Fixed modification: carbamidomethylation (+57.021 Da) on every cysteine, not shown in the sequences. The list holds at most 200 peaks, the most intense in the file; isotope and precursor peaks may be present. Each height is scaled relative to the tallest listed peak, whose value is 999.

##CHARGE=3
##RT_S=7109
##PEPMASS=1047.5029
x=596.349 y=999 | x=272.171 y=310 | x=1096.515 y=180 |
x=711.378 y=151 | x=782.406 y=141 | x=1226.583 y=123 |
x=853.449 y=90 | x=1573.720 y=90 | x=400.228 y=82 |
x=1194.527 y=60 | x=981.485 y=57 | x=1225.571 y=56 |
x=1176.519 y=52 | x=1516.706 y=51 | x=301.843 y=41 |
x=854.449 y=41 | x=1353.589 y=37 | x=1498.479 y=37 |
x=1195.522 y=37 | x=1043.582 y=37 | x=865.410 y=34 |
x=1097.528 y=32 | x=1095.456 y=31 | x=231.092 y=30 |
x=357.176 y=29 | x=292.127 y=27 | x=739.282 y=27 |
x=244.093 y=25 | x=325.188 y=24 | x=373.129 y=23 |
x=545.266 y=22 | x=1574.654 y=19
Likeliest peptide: QDIFTM(ox)IDDVLLFGYQEDQAADPVQPR, 0.99
Formula: C139H210N34O47S; Theoretical neutral mass: 3139.4808 Da; Cleavages seen: 15 of 26; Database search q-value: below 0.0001; Taxon: Sordaria macrospora; Stretches of unproven order: Q1-D2, F4-I7, L11-F13, Y15-Q16, D18-Q19, P23-V24, P26-R27
Fragment annotation:
* 272.171 = y2 +PR
* 400.228 = y3 +Q
* 596.349 = y5 +PV
* 711.378 = y6 +D
* 782.406 = y7 +A
* 853.449 = y8 +A
* 1096.515 = y10 +DQ
* 1225.571 = y11 +E
* 1516.706 = y13 +YQ
* 1573.720 = y14 +G
* 244.093 = b2 +QD
* 357.176 = b3 +I
* 865.410 = b7
* 1095.456 = b9 +DD
* 1194.527 = b10 +V
* 1176.519 = b10-H2O
* 292.127 = internal YQ
* 325.188 = internal PVQ
* 854.449 = y8 iso1
* 1097.528 = y10 iso1
* 1195.522 = b10 iso1

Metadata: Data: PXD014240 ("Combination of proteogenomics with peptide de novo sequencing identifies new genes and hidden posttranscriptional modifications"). This one is from Sordaria macrospora. The sample: strain: R19027 (wild type); genotype: wild type; genome: PRJNA391581; material: mycelium; time: 7 days; medium: BMM liquid medium; method: trypsin digestion, pH 8. Digestion enzyme: trypsin.